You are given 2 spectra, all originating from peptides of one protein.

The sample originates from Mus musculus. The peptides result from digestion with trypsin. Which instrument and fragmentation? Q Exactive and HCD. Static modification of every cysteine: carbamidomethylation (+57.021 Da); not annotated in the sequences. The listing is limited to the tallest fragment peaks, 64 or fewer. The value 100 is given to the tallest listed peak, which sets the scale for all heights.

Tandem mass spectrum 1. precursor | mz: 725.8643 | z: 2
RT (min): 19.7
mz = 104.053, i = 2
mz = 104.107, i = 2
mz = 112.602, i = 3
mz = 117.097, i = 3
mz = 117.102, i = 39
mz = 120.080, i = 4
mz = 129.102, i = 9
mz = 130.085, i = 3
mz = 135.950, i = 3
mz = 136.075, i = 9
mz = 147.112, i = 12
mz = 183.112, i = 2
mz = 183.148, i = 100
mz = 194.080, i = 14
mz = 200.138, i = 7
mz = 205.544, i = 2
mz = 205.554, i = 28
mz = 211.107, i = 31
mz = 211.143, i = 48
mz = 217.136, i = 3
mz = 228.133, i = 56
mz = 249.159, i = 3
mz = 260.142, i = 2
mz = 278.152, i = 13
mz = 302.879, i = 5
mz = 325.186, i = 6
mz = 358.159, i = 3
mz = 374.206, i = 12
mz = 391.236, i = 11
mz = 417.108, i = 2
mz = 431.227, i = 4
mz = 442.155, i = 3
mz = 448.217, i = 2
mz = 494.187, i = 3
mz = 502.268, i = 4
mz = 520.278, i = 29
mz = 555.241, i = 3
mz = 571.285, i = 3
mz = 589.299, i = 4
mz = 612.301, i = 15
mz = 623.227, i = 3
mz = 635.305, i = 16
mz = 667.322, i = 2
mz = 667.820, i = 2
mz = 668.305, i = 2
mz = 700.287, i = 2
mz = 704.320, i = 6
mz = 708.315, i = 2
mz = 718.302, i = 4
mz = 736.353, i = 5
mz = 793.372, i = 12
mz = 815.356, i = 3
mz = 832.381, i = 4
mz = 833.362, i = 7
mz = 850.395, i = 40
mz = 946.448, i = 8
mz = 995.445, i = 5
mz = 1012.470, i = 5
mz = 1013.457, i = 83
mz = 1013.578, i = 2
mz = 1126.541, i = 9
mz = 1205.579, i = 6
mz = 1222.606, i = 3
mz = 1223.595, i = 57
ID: VQPIYGGTN(deam)EIMK, very high, 99%
Fragment annotation: y(1) 147.112; y(2) 278.152; y(3) 391.236; y(4) 520.278; y(5) 635.305; y(6) 736.353; y(7) 793.372; y(8) 850.395; y(9) 1013.457; y(10) 1126.541; y(11) 1223.595; y(11)++ 612.301; b(2) 228.133; b(3) 325.186; y(1)-H2O 129.102; y(1)-NH3 130.085; y(2)-H2O 260.142; y(3)-NH3 374.206; y(4)-H2O 502.268; y(8)-H2O 832.381; y(8)-NH3 833.362; y(9)-H2O 995.445; y(11)-H2O 1205.579; y(12)-H2O++ 667.322; y(12)-NH3++ 667.820; b(2)-NH3 211.107; a(2) 200.138; int(PI-CO) 183.148; int(PI) 211.143; int(N(deam)EI) 358.159; int(PIYG) 431.227; int(PIYGGT) 589.299; imm. M 104.053; imm. Y 136.075

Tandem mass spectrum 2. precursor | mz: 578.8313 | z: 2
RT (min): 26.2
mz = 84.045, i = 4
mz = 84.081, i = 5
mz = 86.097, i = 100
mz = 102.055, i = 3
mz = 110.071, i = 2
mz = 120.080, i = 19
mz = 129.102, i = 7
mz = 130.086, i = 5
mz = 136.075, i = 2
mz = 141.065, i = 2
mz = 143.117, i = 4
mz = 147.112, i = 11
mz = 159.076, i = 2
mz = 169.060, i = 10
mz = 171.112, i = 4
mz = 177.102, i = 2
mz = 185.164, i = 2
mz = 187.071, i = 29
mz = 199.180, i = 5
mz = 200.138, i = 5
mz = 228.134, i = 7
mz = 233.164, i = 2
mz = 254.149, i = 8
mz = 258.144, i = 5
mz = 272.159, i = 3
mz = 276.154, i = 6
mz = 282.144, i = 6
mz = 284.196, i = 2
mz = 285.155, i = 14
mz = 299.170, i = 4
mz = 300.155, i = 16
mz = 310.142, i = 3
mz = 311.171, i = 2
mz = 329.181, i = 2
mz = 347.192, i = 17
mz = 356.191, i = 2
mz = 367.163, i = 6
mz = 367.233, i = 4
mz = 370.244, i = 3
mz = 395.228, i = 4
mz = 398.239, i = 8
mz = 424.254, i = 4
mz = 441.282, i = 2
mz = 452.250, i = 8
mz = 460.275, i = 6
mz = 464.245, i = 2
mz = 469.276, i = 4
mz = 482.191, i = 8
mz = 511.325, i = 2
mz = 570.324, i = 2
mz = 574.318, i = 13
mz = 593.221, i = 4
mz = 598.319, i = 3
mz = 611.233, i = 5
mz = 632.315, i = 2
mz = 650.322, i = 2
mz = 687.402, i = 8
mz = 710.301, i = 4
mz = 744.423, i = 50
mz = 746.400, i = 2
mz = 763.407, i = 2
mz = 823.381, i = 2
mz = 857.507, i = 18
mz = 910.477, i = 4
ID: Q(deam)GLLGINIAEK, very high, 99%
Fragment annotation: y(1) 147.112; y(2) 276.154; y(3) 347.192; y(4) 460.275; y(5) 574.318; y(6) 687.402; y(7) 744.423; y(8) 857.507; b(2) 187.071; b(3) 300.155; y(1)-H2O 129.102; y(1)-NH3 130.086; y(2)-H2O 258.144; y(3)-H2O 329.181; b(2)-H2O 169.060; b(3)-H2O 282.144; b(4)-H2O 395.228; b(5)-H2O 452.250; a(1) 102.055; a(2) 159.076; a(3) 272.159; int(GL-CO) 143.117; int(GL) 171.112; int(IN-CO) 200.138; int(IN) 228.134; int(GLL) 284.196; int(GIN) 285.155; int(NIA) 299.170; int(LGIN) 398.239; imm. E-H2O 84.045; imm. K-NH3 84.081; imm. L/I 86.097

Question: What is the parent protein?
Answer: Long-chain specific acyl-CoA dehydrogenase, mitochondrial (Acadl, P51174).

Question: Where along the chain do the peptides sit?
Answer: QGLLGINIAEK (96-106), VQPIYGGTNEIMK (407-419).

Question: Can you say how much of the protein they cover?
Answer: Sequence coverage is 6% (24 of 430 residues).